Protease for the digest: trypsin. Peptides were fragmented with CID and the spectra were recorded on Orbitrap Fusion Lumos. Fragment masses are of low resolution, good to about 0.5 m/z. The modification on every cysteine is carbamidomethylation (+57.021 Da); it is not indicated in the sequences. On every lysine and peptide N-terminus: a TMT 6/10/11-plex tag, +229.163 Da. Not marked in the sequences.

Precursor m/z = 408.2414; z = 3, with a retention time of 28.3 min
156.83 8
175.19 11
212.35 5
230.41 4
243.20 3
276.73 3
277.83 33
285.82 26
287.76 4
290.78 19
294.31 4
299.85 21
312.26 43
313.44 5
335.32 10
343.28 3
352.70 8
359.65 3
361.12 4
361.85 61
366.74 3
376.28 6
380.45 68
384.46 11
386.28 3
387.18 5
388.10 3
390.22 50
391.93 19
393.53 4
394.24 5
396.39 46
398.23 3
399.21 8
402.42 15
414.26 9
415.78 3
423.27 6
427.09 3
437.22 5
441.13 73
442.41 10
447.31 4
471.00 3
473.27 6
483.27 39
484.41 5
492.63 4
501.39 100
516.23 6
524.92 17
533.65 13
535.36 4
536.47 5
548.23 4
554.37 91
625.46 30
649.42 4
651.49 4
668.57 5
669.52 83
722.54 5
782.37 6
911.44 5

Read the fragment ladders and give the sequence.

A neutral mass of 1221.702 Da follows from the precursor at m/z 408.2414 with charge 3+.

y series, C-terminal residue first, counted from water plus a proton (19.018):
y1 175.19: +156.17 = R
y2 312.26: +137.07 = H
y4 554.37: +242.11 = possibly E + L/I, or N + Q
y5 625.46: +71.09 = A
y6 722.54: +97.08 = P
Final y -> MH+: 500.17 = possibly D + R, after taking off the terminal +229.16

b ladder, starting at 1.007 for a proton, read from the N-terminus:
b1 343.28: +342.27 = L/I with the terminal +229.16
b2 414.26: +70.98 = A
b3 501.39: +87.13 = S
b5 669.52: +168.13 = possibly A + P

Partial sequence: LASPA<242.11>HR. I and L are not distinguished.

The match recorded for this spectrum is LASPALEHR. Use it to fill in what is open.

LE accounts for the 242.11 gap (calc. 242.127).
Peptide mass: 1221.703 Da (calculated).

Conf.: firm
Ion assignments:
175.19 y1
277.83 y4++
290.78 b4-H2O++
299.85 b4++
312.26 y2
335.32 b5++
343.28 b1
361.85 y6++
386.28 a2
391.93 b6++
396.39 b2-H2O or y7-H2O++
402.42 parent-H2O+++
414.26 b2
423.27 y3-H2O
441.13 y8++ or y3
501.39 b3
524.92 b8++
554.37 y4
625.46 y5
651.49 b5-H2O
669.52 b5
722.54 y6